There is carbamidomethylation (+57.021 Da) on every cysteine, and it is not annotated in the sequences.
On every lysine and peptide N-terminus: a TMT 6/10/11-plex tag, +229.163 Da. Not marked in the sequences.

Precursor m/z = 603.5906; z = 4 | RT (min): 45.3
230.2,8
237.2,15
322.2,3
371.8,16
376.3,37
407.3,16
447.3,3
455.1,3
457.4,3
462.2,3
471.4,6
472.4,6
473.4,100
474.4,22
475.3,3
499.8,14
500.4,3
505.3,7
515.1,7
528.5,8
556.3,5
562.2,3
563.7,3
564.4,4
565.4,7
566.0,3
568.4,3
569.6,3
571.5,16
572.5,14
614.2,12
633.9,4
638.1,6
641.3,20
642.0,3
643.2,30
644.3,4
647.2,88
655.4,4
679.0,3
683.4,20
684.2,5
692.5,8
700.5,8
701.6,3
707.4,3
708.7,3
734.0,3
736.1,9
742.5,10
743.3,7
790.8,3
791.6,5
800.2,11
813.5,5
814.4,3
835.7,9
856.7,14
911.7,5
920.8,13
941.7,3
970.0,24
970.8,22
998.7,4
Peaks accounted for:
376.3,y1 +K
473.4,y2 +P
237.2,y2²⁺
700.5,y4 +QV
564.4,y8²⁺
679.0,y10²⁺ +QT
707.4,y11²⁺ +G
736.1,y12²⁺ +G
835.7,y14²⁺ +AQ
742.5,b6
371.8,b6²⁺
499.8,b9²⁺ +AQG
643.2,b12²⁺ +GQT
692.5,b13²⁺ +V
856.7,b16²⁺ +TNI
920.8,b17²⁺ +Q
970.0,b18²⁺ +V
407.3,y5²⁺ or b7²⁺
683.4,y4-NH3 or b13-H2O²⁺
800.2,y13²⁺ or b15²⁺
474.4,y2 13C
701.6,y4 13C
Shortlist:
* GGGNQVAQGGQTVTNIQVPK [99%]
Mods: only the fixed ones; Elemental formula: C97[13C]8H177N29[15N]2O33; Precursor error: -0.1 ppm; Matched intensity: 54%; Backbone bonds with an ion: 10 of 19; Source protein: Uncharacterized protein (PECAL_4P07370, A0A8J2SS21); Organism: Pelagomonas calceolata; Order not shown by the fragments: G1-V6, A7-Q8, Q11-T12, T14-I16

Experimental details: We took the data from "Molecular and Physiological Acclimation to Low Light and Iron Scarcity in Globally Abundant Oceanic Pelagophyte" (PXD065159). The specimen is from Pelagomonas calceolata. Conditions of this sample: strain: CCMP1756; material: cells; medium: Aquil synthetic seawater; mixed conditions: iron replete, deplete and resupply at high and low light, day and night, plus pooled reference; fraction: 9. The enzyme used for digestion was trypsin. How were the spectra acquired? On LTQ Orbitrap Velos, using CID. Fragment m/z values are accurate only to about 0.5.